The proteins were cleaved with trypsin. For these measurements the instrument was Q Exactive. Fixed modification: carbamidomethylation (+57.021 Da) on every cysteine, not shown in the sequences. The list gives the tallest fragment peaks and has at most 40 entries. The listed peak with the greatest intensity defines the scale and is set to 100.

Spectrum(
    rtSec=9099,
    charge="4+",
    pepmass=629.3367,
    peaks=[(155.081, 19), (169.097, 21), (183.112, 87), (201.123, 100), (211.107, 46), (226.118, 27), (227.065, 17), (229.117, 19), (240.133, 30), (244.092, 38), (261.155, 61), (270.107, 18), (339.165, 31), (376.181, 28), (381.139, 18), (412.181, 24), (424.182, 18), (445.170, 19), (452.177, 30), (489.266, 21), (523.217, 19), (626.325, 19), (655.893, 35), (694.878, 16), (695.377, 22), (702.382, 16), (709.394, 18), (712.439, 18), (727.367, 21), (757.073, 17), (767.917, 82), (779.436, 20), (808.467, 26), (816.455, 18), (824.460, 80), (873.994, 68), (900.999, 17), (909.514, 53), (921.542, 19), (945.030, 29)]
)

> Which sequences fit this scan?
EVQDGPAAVIGLRPGDVITHLDNK (firm, 99%)

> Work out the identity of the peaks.
261.155	y(2)
376.181	y(3)
489.266	y(4)
626.325	y(5)
727.367	y(6)
767.917	y(14) 2+
824.460	y(15) 2+
873.994	y(16) 2+
909.514	y(17) 2+
945.030	y(18) 2+
229.117	b(2)
702.382	b(14) 2+
900.999	y(17)-NH3 2+
211.107	b(2)-H2O
339.165	b(3)-H2O
201.123	a(2)
155.081	internal GP
169.097	internal PA
226.118	internal GPA
240.133	internal PAA
244.092	internal QD
270.107	internal DGP